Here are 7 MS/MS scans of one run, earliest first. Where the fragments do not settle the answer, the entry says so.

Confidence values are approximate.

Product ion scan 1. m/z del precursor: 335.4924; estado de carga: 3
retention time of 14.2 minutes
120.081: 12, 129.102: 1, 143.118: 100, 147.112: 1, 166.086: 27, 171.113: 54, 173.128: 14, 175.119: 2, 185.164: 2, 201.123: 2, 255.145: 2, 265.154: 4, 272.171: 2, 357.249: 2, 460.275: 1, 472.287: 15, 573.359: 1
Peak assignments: immonium F 120.081, y1 175.119
Sequences that fit:
1. FMELHGDR - 60%
2. something else - 40%

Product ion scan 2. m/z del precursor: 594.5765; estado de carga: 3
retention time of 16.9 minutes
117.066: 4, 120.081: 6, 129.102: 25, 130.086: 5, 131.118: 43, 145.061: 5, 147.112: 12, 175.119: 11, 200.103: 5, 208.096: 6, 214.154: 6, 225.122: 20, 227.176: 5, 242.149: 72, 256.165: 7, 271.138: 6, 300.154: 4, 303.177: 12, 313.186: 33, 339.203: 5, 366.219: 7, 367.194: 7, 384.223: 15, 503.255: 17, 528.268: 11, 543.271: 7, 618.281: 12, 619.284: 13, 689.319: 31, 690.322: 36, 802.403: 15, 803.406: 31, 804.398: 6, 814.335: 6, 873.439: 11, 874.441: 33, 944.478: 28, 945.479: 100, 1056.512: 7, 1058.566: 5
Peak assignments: a2 117.066, immonium F 120.081, y1-18 129.102, y1-17 130.086, b2 145.061, y1 147.112, y5 543.271
Sequences that fit:
1. GSGGNC[Carbamidomethyl]FNC[Carbamidomethyl]GEVGHMAK - 60%
2. something else - 40%

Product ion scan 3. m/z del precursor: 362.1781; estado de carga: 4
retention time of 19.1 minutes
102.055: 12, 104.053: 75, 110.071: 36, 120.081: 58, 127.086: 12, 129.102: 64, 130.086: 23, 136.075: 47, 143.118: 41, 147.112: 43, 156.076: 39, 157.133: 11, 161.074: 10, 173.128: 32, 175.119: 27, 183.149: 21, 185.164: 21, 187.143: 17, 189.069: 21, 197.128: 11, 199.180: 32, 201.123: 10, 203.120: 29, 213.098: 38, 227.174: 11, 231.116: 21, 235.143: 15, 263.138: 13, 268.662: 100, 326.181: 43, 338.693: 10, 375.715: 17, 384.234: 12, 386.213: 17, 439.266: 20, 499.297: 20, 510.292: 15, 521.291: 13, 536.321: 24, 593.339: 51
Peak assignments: immonium E 102.055, immonium H 110.071, immonium F 120.081, y1-18 129.102, y1-17 130.086, a2 143.118, y1 147.112
Sequences that fit:
1. GLKEEFEEHAEK - 60%
2. something else - 40%

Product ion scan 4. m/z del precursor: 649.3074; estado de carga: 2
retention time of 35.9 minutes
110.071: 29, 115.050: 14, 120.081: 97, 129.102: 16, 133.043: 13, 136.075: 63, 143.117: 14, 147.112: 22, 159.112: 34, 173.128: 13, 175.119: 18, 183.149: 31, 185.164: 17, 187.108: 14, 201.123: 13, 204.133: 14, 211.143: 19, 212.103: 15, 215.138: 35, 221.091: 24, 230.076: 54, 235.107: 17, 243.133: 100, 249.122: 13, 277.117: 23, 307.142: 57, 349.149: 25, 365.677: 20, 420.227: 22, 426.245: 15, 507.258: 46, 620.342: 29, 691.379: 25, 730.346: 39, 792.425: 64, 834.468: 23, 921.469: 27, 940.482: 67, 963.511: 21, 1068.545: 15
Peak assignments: b2 115.050, immonium F 120.081, y1-18 129.102, immonium C(cam) 133.043, y1 147.112, b3 230.076, y2 307.142, y3 420.227, y4 507.258, y5 620.342, y6 691.379, y7 792.425, y8 921.469, y9 1068.545
Sequences that fit:
1. GGDFETALSLC[Carbamidomethyl]K - 99%
Elemental formula: C55H88N14O20S
Precursor mass error: -1.4 ppm
Bond coverage: 10 of 11
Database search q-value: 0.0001

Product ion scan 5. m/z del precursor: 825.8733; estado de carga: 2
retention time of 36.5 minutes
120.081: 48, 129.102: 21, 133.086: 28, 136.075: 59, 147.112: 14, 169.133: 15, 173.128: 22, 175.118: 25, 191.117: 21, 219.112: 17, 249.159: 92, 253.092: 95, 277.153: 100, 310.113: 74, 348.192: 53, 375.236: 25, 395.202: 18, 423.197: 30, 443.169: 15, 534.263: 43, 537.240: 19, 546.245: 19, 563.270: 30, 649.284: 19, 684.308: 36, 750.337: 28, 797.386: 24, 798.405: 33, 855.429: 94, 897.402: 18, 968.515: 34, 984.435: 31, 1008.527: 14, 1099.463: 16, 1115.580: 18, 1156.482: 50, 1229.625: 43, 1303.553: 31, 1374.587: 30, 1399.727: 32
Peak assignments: immonium F 120.081, immonium Y 136.075, y1 175.118, AF-28 internal 191.117, AF internal 219.112, a2 249.159, b2 277.153, b3 348.192, y5 534.263, y6 649.284, y7 750.337, y8 897.402, y9 984.435, y10 1099.463, y11 1156.482, y12 1303.553, y13 1374.587
Sequences that fit:
1. IYAFGDSFTDTGNSR - 99%
Elemental formula: C72H103N19O26
Precursor mass error: -0.1 ppm
Bond coverage: 10 of 14
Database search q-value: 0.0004
Another precursor seems to contribute: DHGINFIGPNPDSIR, 2+, precursor 826.41. Ions: b2 253.092, b3 310.113, y3 375.236, b4 423.197, b5 537.240, b6 684.308, b7 797.386, y7 798.405, y8 855.429, y9 968.515, y10 1115.580, y11 1229.625, y13 1399.727

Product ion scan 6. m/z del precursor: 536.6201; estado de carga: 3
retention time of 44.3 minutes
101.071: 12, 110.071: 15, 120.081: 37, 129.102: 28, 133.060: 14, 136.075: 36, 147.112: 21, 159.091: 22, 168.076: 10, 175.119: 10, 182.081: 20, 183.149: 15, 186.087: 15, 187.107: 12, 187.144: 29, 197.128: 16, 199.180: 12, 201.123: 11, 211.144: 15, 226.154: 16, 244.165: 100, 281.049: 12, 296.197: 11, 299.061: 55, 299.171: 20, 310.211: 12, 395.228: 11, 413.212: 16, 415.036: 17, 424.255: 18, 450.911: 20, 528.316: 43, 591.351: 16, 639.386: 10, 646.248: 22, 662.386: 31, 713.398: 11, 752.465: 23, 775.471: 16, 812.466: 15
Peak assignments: immonium H 110.071, y1-18 129.102, y1 147.112, y3 413.212, y5 639.386, b5 646.248, y6 752.465
Sequences that fit:
1. C[Carbamidomethyl]ELENPIILIHEK - 90%
Elemental formula: C71H118N18O22S
Precursor mass error: -0.3 ppm
Bond coverage: 5 of 12
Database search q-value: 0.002
Another precursor seems to contribute: QGLLATFVPK, 2+, precursor 537.32. Ions: b2 186.087, y2 244.165, b3 299.171, y5 591.351, y6 662.386, y7 775.471

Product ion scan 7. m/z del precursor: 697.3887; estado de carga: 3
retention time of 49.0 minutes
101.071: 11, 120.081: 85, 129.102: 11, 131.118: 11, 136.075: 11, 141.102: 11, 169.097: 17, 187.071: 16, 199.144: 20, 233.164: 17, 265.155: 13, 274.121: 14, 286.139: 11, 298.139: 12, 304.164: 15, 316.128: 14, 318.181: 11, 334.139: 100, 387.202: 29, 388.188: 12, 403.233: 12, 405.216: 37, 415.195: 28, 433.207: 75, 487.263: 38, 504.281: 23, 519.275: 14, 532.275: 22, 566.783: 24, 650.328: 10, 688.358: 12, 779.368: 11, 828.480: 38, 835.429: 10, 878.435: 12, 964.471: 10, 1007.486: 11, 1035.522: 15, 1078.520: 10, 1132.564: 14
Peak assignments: immonium Q 101.071, y1-18 129.102, b2 274.121, y5 519.275, y8 828.480, b9 1035.522
Sequences that fit:
1. LC[Carbamidomethyl]SVPHDLLVQPLVGSVEK - 60%
2. something else - 40%
Another precursor seems to contribute: FLPAEFGIDVER, 2+, precursor 696.86. Ions: y2 304.164, y3 403.233, y6 688.358, y7 835.429, y8 964.471, y10 1132.564

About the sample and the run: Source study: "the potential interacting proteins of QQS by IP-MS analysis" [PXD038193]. The biological material was derived from Arabidopsis thaliana. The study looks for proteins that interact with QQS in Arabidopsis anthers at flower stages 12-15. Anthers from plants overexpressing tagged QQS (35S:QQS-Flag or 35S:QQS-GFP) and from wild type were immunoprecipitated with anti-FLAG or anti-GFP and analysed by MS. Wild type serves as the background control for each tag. Conditions of this sample: material: anthers; time: flower stage 12-15; genotype: wild type; extract: anti-FLAG immunoprecipitation. Proteolysis: trypsin. Which instrument and fragmentation? LTQ and HCD.